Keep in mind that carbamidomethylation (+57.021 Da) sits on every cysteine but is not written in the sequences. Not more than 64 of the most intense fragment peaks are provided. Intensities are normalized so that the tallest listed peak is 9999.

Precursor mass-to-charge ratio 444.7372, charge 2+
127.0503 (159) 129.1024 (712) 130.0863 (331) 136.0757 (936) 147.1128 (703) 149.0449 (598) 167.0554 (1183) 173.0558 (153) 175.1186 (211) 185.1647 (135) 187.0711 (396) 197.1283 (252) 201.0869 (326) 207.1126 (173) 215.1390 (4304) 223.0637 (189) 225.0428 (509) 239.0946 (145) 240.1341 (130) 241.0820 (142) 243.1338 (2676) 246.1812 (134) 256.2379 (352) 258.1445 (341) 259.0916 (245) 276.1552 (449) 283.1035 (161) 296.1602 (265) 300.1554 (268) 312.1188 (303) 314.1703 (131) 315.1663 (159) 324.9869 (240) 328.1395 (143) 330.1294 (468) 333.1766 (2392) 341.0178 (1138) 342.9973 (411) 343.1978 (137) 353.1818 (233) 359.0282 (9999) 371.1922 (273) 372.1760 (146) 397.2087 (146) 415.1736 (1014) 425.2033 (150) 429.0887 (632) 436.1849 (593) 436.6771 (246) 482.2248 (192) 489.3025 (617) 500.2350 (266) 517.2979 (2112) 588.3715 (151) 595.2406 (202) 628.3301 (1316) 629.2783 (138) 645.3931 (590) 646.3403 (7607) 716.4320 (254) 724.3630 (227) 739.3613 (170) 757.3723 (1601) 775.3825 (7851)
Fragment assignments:
mz,ion
147.1128,y1 +K
276.1552,y2 +E
333.1766,y3 +G
517.2979,y5 +AL
646.3403,y6 +E
775.3825,y7 +E
243.1338,b2 +IE
372.1760,b3 +E
129.1024,y1-18
130.0863,y1-17
258.1445,y2-18
315.1663,y3-18
628.3301,y6-18
757.3723,y7-18
425.2033,b4-18
215.1390,a2
187.0711,int. GE
201.0869,int. EA
241.0820,int. EE-18
259.0916,int. EE
296.1602,int. EAL-18
300.1554,int. LGE
312.1188,int. EEA-18
314.1703,int. EAL
330.1294,int. EEA
371.1922,int. EALG
Best candidate: IEEALGEK
How sure: confident
Precursor error: -0.2 ppm
Matched intensity: 61%
Bond coverage: 6 of 7
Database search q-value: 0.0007
Order not fixed by the main ion series: A4-L5

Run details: The digest was prepared with trypsin. Analysis was carried out on Q Exactive HF.